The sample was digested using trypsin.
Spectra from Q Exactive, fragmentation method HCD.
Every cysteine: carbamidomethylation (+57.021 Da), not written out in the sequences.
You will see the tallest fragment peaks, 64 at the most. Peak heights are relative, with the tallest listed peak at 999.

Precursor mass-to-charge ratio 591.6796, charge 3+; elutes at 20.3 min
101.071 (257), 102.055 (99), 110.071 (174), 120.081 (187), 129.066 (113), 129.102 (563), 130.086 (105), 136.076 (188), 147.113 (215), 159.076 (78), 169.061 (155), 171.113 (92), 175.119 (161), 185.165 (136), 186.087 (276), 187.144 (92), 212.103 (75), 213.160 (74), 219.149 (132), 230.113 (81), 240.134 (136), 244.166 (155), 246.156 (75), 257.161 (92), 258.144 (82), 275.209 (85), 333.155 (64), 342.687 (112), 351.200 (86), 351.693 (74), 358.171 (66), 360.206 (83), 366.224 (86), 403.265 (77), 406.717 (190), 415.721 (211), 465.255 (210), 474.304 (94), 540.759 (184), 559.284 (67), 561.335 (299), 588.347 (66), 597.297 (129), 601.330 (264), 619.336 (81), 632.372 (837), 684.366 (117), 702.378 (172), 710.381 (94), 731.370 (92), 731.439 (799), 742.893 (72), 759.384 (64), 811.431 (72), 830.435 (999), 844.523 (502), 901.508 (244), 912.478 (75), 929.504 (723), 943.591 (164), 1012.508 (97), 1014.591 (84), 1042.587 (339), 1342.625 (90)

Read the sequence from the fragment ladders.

The neutral mass calculated from the precursor m/z 591.6796 and charge 3+ is 1772.017 Da.

y series, read from the C-terminus, starting from water plus a proton (19.018):
y1 147.113: +128.095 = K
y2 275.209: +128.096 = K
y3 403.265: +128.056 = Q
y4 474.304: +71.039 = A
y5 561.335: +87.031 = S
y6 632.372: +71.037 = A
y7 731.439: +99.067 = V
y8 844.523: +113.084 = L/I
y9 943.591: +99.068 = V
Last y ion to whole peptide (MH+): 829.43 = a gap of unknown composition

The b ladder begins at 1.007 (a proton) and is read from the N-terminus:
b 601.330: +600.323 = a gap of unknown composition
b 702.378: +101.048 = T
b 830.435: +128.057 = Q
b 929.504: +99.069 = V
b 1042.587: +113.083 = L/I

So far the sequence reads <gap 600.323>TQVLVASAQKK, with masses in place of the unread parts. I and L are not distinguished.

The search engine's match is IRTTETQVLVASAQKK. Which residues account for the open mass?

- IRTTE: calculated 600.323, observed 600.323
The whole peptide comes to 1772.016 Da, against 1772.017 measured.

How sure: 0.99
Assignments: Q immonium (101.071), E immonium (102.055), y1-H2O (129.102), y1-NH3 (130.086), y1 (147.113), AS internal (159.076), VA internal (171.113), VL-CO internal (185.165), TQ-H2O internal (212.103), VL internal (213.160), TQ internal (230.113), VAS-H2O internal (240.134), QK internal (257.161), VAS internal (258.144), y2 (275.209), b6-H2O^2 (342.687), b6^2 (351.693), ASAQ internal (358.171), y7^2 (366.224), y3 (403.265), b7-H2O^2 (406.717), b7^2 (415.721), b8^2 (465.255), y4 (474.304), y5 (561.335), b5 (601.330), y6 (632.372), b6-H2O (684.366), b6 (702.378), y7 (731.439), b7 (830.435), y8 (844.523), a8 (901.508), b8-NH3 (912.478), b8 (929.504), y9 (943.591), a9 (1014.591), b9 (1042.587)